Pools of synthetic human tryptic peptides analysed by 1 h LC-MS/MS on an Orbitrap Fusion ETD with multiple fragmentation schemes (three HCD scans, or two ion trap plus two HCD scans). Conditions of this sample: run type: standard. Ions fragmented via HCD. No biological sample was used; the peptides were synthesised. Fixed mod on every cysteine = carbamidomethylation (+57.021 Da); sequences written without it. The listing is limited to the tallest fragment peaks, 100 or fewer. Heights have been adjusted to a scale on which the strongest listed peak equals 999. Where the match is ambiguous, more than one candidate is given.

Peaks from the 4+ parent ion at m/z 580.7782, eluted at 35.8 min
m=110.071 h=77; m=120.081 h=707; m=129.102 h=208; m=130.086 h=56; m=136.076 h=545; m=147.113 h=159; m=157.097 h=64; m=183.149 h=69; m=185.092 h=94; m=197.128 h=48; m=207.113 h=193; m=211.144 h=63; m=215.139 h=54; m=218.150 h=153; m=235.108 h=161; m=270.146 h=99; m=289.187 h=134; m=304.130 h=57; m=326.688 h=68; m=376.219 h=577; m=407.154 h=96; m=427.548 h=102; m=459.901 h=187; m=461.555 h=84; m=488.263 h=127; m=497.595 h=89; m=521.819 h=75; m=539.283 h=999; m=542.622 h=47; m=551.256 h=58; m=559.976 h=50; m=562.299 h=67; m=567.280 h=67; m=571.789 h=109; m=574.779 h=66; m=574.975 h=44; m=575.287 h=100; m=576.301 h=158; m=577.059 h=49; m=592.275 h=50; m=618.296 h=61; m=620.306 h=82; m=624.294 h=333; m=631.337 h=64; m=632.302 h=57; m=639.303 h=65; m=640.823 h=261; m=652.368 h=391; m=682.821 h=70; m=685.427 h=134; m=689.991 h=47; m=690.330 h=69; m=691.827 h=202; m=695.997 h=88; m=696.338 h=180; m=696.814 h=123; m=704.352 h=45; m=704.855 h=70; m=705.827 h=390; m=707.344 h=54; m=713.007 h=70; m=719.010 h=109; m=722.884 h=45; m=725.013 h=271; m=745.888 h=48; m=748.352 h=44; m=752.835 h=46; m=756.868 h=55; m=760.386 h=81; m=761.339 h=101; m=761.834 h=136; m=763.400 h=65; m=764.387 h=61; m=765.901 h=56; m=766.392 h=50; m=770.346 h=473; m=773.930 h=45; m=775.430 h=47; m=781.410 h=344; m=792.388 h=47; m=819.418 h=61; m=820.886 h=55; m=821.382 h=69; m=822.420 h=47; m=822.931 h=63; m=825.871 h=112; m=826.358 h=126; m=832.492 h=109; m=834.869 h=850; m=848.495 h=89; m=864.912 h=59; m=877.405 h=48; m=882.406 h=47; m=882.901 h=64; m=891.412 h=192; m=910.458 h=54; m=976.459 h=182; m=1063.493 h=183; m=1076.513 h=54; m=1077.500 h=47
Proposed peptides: {"FSGDGKSFLHGNYEELYSAAK": 0.99}
Calculated monoisotopic mass: 2319.0808 Da
Error: +1.3 ppm
Intensity explained: 62%
Observed mass: 2319.084 Da
Peak assignments: 110.071 is immonium H; 120.081 is immonium F; 129.102 is y1-18; 130.086 is y1-17; 136.076 is immonium Y; 147.113 is y1; 207.113 is a2; 218.150 is y2; 235.108 is b2; 270.146 is y5^2; 289.187 is y3; 326.688 is y6^2; 376.219 is y4; 407.154 is b4; 539.283 is y5; 567.280 is b11^2; 592.275 is b6; 624.294 is b12^2; 652.368 is y6; 695.997 is y19^3; 696.814 is b13-18^2; 705.827 is b13^2; 725.013 is y20^3; 761.339 is b14-18^2; 761.834 is b14-17^2; 763.400 is y7-18; 764.387 is y7-17; 770.346 is b14^2; 781.410 is y7; 825.871 is b15-18^2; 834.869 is b15^2; 864.912 is y15^2; 882.406 is b16-18^2; 882.901 is b16-17^2; 891.412 is b16^2; 910.458 is y8; 1076.513 is b10